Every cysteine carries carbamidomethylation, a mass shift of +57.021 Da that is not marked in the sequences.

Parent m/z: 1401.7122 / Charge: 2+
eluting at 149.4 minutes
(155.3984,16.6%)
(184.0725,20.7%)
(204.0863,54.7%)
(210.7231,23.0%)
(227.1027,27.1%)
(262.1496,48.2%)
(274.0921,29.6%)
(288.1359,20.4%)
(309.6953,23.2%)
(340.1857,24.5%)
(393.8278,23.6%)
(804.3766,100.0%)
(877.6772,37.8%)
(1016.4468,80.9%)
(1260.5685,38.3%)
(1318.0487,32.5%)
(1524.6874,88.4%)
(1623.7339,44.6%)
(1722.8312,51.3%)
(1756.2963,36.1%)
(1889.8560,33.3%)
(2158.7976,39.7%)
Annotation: {"y2 +SR": 262.1496, "y8": 804.3766, "y10 +PD": 1016.4468, "y12 +ML": 1260.5685, "y14 +YT": 1524.6874, "y15 +V": 1623.7339, "y16 +V": 1722.8312, "internal PE": 227.1027, "internal PEL": 340.1857}
Plausible peptides:
1. MPELTPLAQVVVYTMLPDGEAVADSR, probability 60%
2. another sequence or form, probability 40%

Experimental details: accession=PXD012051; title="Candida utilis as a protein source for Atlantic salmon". The specimen is from Salmo salar. The sample: material: blood plasma. Peptides were generated by digestion with trypsin. Instrument | Q Exactive.